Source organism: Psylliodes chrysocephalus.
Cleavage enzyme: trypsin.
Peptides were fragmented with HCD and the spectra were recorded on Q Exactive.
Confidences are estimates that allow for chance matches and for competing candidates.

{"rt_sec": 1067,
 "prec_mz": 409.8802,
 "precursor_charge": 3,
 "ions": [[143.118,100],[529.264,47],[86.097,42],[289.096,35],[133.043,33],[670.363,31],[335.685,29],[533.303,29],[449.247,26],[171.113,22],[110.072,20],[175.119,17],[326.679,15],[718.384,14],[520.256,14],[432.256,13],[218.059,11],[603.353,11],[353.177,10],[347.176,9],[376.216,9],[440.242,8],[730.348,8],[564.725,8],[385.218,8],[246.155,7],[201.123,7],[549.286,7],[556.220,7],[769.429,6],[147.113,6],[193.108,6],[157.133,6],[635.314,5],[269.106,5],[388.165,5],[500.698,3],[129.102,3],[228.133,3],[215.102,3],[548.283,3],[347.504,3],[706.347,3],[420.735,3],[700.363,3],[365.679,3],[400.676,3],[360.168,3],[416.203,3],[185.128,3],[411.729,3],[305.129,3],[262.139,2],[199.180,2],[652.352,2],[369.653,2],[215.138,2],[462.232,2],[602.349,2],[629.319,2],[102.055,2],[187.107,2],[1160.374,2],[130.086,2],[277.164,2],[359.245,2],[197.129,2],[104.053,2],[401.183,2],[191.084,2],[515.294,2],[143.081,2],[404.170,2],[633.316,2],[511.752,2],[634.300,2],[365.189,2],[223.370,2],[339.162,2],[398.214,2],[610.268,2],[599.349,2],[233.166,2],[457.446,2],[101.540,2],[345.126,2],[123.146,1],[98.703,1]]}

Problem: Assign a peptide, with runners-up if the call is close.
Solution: GLC[+57.0215]GAVHTSVAR
Confidence in the match: almost certain, 99%

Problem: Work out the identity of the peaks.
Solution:
- 86.097: imm(L/I)
- 110.072: imm(H)
- 133.043: imm(C(cam))
- 143.118: a2
- 171.113: b2
- 175.119: y1
- 187.107: internal SV
- 218.059: internal C[+57.0215]G
- 228.133: internal GAV
- 246.155: y2
- 289.096: internal C[+57.0215]GA
- 326.679: y6-H2O^2+
- 335.685: y6^2+
- 339.162: b7-H2O^2+
- 353.177: y10^3+
- 360.168: a4
- 376.216: y7-H2O^2+
- 385.218: y7^2+
- 388.165: b4
- 411.729: y8-H2O^2+
- 420.735: y8^2+
- 432.256: y4
- 440.242: y9-H2O^2+
- 449.247: y9^2+
- 515.294: y5-H2O
- 520.256: y10-H2O^2+
- 529.264: y10^2+
- 533.303: y5
- 652.352: y6-H2O
- 670.363: y6
- 769.429: y7